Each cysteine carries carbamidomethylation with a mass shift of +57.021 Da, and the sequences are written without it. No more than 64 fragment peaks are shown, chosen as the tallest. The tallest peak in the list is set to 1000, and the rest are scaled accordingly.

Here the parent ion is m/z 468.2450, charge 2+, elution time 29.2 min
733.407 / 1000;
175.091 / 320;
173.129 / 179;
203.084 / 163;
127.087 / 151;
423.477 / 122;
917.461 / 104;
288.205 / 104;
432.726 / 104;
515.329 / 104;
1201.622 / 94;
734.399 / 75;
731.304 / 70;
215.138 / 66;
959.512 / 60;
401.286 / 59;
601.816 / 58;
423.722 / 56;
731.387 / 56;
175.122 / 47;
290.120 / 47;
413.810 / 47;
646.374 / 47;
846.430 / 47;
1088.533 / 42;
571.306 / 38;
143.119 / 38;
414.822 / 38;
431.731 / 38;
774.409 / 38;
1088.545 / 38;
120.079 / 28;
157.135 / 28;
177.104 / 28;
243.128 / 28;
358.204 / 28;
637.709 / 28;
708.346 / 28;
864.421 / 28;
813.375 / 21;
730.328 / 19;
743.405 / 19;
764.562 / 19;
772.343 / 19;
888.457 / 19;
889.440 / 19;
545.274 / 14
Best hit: AMSMNLIR
Estimated confidence: 99%
PTMs: none
Formula: C38H70N12O11S2
Calculated mass: 934.4728 Da
Precursor mass error: +2.8 ppm
Explained intensity: 56%
Measured neutral mass: 934.475 Da
Order taken from the database: none
Annotated peaks: 175.122 [y1], 288.205 [y2], 401.286 [y3], 515.329 [y4], 646.374 [y5], 733.407 [y6], 432.726 [y7++], 203.084 [b2], 290.120 [b3], 358.204 [y6-H2O++], 846.430 [y7-H2O], 423.722 [y7-H2O++], 175.091 [a2]

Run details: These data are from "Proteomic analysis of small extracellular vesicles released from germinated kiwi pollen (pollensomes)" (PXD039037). The biological material was derived from Actinidia chinensis. Recorded for this sample: material: extracellular vesicles from pollen; treatment: germinated pollen; medium: germination medium (10% sucrose, boric acid, calcium nitrate). Enzymatic digestion was performed using trypsin. Spectra from TripleTOF 6600.